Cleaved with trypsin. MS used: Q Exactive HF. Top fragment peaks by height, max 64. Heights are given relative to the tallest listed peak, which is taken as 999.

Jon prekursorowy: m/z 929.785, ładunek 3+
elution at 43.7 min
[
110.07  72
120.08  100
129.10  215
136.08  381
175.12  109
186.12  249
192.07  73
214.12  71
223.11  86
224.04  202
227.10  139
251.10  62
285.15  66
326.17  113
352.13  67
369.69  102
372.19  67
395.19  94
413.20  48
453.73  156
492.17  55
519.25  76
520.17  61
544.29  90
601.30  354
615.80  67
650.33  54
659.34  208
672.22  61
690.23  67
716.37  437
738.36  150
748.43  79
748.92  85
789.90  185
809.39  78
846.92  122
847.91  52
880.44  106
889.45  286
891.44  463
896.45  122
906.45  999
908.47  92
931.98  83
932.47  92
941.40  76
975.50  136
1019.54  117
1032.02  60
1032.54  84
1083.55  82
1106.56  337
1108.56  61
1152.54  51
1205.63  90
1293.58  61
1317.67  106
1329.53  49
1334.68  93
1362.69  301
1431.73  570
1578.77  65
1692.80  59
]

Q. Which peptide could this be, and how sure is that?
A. YSDNGSTLSAVNFPEVSLPAHGPNASR
How sure: near certain

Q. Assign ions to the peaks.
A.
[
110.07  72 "Imm-H"
120.08  100 "Imm-F"
129.10  215 "?"
136.08  381 "Imm-Y"
175.12  109 "y1"
186.12  249 "VN-CO internal"
192.07  73 "?"
214.12  71 "VN internal"
223.11  86 "a2"
224.04  202 "?"
227.10  139 "PE internal"
251.10  62 "b2"
285.15  66 "AVN internal"
326.17  113 "PEV internal"
352.13  67 "?"
369.69  102 "y7++"
372.19  67 "SAVN internal"
395.19  94 "?"
413.20  48 "PEVS internal"
453.73  156 "y9++"
492.17  55 "?"
519.25  76 "?"
520.17  61 "b5-NH3"
544.29  90 "y5"
601.30  354 "y6"
615.80  67 "?"
650.33  54 "?"
659.34  208 "?"
672.22  61 "?"
690.23  67 "?"
716.37  437 "y14++"
738.36  150 "y7"
748.43  79 "?"
748.92  85 "?"
789.90  185 "y15++"
809.39  78 "y8"
846.92  122 "y16++"
847.91  52 "?"
880.44  106 "?"
889.45  286 "?"
891.44  463 "?"
896.45  122 "y17++"
906.45  999 "y9"
908.47  92 "?"
931.98  83 "y18++"
932.47  92 "?"
941.40  76 "?"
975.50  136 "y19++"
1019.54  117 "y10"
1032.02  60 "?"
1032.54  84 "?"
1083.55  82 "?"
1106.56  337 "y11"
1108.56  61 "?"
1152.54  51 "?"
1205.63  90 "y12"
1293.58  61 "?"
1317.67  106 "y13-NH3"
1329.53  49 "?"
1334.68  93 "y13"
1362.69  301 "?"
1431.73  570 "y14"
1578.77  65 "?"
1692.80  59 "?"
]

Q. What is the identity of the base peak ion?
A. The signal at m/z 906.45 is annotated y9: the last 9 residues (PAHGPNASR), charge 1+.